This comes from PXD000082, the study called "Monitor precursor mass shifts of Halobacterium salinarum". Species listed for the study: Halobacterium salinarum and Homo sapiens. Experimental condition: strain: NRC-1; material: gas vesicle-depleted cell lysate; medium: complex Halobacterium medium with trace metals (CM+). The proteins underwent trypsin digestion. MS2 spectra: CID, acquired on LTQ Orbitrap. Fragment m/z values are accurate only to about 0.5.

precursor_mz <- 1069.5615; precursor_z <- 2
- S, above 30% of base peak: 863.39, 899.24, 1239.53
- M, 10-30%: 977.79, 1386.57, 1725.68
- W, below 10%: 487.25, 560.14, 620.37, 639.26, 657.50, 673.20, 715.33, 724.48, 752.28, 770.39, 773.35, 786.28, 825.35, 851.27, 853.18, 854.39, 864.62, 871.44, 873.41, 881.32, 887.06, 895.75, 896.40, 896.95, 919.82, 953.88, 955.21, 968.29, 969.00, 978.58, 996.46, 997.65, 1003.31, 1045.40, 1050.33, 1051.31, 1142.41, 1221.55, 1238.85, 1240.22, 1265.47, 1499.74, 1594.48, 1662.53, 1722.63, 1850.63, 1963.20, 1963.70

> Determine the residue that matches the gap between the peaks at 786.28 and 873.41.
The residue matching the gap of 87.13 is serine (S), residue mass 87.03.

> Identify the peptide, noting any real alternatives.
VEALPEIFPPGDSEIQGALR (prob. 99%)

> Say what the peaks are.
y_12++ at 620.37, b_7+ at 752.28, y_7+ at 786.28, y_16-H2O++ at 854.39, y_16++ at 863.39, a_8+ at 871.44, y_8+ at 873.41, b_8-H2O+ at 881.32, b_8+ at 899.24, y_17++ at 919.82, b_9+ at 996.46, y_10+ at 1045.40, y_11+ at 1142.41, y_12-H2O+ at 1221.55, y_12+ at 1239.53, b_12+ at 1265.47, y_13+ at 1386.57, y_14+ at 1499.74, b_16+ at 1722.63, y_16+ at 1725.68

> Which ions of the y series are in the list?
y7, y8, y10, y11, y12, y13, y14, y16 and y17.

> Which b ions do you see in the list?
b7, b8, b9, b12 and b16.

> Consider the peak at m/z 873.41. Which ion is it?
The signal at m/z 873.41 corresponds to y_8+, namely the last 8 residues (SEIQGALR), charge 1+.

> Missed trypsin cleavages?
None present.